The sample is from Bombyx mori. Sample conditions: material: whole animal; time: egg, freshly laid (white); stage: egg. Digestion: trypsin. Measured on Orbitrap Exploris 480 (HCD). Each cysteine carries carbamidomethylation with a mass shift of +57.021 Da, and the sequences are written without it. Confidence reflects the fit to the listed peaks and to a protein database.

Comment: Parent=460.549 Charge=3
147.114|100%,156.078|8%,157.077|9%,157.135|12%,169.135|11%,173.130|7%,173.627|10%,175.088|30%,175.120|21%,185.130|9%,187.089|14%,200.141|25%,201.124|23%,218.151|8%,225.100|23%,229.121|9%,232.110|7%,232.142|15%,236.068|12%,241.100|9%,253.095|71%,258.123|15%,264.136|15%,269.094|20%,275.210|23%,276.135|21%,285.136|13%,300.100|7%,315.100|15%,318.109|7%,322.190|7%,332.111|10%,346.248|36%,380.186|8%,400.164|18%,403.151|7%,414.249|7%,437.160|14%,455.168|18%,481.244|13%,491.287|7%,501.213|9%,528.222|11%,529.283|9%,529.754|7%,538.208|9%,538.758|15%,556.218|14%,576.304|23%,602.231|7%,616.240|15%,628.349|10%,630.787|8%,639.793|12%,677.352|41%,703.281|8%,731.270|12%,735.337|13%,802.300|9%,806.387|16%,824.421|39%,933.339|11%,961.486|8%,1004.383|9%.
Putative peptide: TW[Oxidation]DHFTDDAKK
Probability correct: 0.90
Alternatives: nothing close
Elemental formula: C61H86N16O21 | Monoisotopic mass: 1378.6153 Da | Matched intensity: 44% | Bonds covered: 9 of 10 | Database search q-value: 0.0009 | Protein's organism: Bombyx mori | Observed mass: 1378.625 Da | Stretches of unproven order: none
What each peak is: [(147.114, "y1"), (173.627, "y3++"), (275.210, "y2"), (276.135, "a2"), (332.111, "internal TDD"), (346.248, "y3"), (400.164, "internal DHF"), (403.151, "internal TDDA"), (455.168, "internal W[Oxidation]DH"), (481.244, "y8++"), (501.213, "internal DHFT"), (528.222, "a4"), (529.754, "y9-H2O++"), (538.208, "b4-H2O"), (538.758, "y9++"), (556.218, "b4"), (576.304, "y5"), (630.787, "y10-H2O++"), (639.793, "y10++"), (677.352, "y6"), (824.421, "y7"), (961.486, "y8")]